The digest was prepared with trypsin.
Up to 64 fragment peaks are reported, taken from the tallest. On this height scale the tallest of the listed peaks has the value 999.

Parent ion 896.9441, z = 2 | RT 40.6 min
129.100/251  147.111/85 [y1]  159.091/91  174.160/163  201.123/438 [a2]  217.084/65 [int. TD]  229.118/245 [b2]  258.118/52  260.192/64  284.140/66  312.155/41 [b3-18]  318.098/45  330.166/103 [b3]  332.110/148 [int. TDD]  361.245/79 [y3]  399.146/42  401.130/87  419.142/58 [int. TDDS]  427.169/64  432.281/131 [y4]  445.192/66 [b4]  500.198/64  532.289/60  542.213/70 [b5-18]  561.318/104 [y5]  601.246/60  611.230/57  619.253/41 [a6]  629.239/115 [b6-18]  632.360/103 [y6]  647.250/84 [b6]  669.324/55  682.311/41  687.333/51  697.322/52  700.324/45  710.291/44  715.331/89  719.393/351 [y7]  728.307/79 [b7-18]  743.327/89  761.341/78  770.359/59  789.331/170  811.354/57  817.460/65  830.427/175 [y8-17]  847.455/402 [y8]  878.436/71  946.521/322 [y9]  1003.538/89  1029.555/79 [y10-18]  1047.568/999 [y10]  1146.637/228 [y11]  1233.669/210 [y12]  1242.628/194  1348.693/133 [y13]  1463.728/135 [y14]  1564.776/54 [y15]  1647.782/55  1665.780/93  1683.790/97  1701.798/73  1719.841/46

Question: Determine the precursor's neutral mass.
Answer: The expression (m/z − 1.00728) × 2 evaluates to 1791.874 Da.

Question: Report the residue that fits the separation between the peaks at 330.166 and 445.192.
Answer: A gap of 115.026 fits aspartate (D), residue mass 115.027.

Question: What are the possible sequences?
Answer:
1) DLTDDSVTVQSAEATLK (0.99)

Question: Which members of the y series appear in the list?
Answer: y1, y3, y4, y5, y6, y7, y8, y9, y10, y11, y12, y13, y14 and y15.

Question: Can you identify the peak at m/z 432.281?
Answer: m/z 432.281 is due to y4, that is, the last 4 residues (ATLK), charge 1+.

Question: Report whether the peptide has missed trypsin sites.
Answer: Missed sites: 0.